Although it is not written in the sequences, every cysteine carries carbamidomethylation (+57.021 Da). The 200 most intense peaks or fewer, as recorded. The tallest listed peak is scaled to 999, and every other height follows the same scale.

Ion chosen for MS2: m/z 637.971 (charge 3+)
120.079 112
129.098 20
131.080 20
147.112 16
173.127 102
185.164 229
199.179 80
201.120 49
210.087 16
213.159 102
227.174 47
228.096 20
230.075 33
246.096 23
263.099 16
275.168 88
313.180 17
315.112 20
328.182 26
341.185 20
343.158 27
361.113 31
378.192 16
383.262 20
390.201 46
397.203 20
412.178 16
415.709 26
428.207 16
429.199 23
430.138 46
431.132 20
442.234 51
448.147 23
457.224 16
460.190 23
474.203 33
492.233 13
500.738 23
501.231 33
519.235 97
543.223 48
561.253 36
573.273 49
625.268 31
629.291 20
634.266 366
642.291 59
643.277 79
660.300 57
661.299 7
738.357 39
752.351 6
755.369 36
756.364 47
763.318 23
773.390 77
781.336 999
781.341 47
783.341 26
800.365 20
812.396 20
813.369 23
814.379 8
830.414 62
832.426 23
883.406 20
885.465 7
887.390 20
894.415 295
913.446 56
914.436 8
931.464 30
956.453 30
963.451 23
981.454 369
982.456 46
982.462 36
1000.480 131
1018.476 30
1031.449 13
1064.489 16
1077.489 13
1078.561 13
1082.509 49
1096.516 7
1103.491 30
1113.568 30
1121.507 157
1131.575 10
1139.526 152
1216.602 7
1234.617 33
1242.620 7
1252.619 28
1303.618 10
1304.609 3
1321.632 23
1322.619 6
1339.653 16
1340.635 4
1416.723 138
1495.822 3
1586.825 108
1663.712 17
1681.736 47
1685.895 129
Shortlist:
* VLDNMSIGTSLFDEDGAK | very high
PTMs: none; Calculated monoisotopic mass: 1910.8932 Da; Share of listed intensity explained: 74%; Backbone bonds with an ion: 15 of 17; Order not shown by the fragments: V1-L2, G16-A17
Annotation: 147.112 = y1, 275.168 = y3, 390.201 = y4, 519.235 = y5, 634.266 = y6, 781.336 = y7, 894.415 = y8, 981.454 = y9, 1082.509 = y10, 1139.526 = y11, 1252.619 = y12, 1339.653 = y13, 213.159 = b2, 328.182 = b3, 442.234 = b4, 573.273 = b5, 660.300 = b6, 773.390 = b7, 830.414 = b8, 931.464 = b9, 1018.476 = b10, 1131.575 = b11, 201.120 = y2-NH3, 501.231 = y5-H2O, 763.318 = y7-H2O, 963.451 = y9-H2O, 1064.489 = y10-H2O, 1121.507 = y11-H2O, 561.253 = y11-H2O 2+, 1234.617 = y12-H2O, 1321.632 = y13-H2O, 1322.619 = y13-NH3, 1681.736 = y16-H2O, 642.291 = b6-H2O, 643.277 = b6-NH3, 755.369 = b7-H2O, 756.364 = b7-NH3, 812.396 = b8-H2O, 813.369 = b8-NH3, 913.446 = b9-H2O, 914.436 = b9-NH3, 1000.480 = b10-H2O, 1113.568 = b11-H2O, 185.164 = a2, 956.453 = p 2+, 448.147 = int. DNMS, 474.203 = int. LDNM, 120.079 = imm(F), 661.299 = b6 isotope, 814.379 = b8-NH3 isotope, 982.456 = y9 isotope, 982.462 = y9 isotope

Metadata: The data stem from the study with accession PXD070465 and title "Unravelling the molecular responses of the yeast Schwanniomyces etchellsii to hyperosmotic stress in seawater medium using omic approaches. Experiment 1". Conditions of this sample: organism: Schwanniomyces etchellsii; strain: CECT 11406; material: yeast cells. Protein digestion was performed with trypsin. Instrument | TripleTOF 6600+.